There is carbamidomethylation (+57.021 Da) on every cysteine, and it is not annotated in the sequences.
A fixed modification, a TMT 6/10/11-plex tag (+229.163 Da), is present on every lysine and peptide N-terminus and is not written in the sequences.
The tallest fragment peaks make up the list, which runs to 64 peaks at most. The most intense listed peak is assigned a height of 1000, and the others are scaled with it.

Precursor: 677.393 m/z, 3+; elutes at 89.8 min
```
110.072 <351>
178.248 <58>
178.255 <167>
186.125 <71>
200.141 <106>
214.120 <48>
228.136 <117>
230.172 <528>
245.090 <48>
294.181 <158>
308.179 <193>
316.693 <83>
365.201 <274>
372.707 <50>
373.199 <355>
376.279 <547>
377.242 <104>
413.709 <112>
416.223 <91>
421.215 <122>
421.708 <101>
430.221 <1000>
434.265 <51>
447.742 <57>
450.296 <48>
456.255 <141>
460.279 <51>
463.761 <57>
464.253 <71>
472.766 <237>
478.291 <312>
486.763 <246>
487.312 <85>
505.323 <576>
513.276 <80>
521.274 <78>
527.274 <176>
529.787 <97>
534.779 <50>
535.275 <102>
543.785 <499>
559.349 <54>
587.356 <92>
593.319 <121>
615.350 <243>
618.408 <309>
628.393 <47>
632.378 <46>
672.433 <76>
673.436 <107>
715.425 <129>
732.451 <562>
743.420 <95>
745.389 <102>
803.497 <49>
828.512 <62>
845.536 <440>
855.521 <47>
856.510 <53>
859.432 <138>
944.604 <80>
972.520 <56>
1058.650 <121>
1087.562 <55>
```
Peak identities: -
Candidate peptides: none found
Precursor neutral mass: 2029.157 Da

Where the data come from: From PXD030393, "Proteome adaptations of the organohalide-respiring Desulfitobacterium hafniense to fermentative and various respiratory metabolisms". The sample was prepared from Desulfitobacterium hafniense DCB-2. The sample: strain: DCB-2; material: cells; extract: OFF-Gel peptide fraction; fraction: 09. Protein digestion was performed with trypsin. Tandem mass spectra were obtained on Orbitrap Fusion Lumos by means of HCD fragmentation.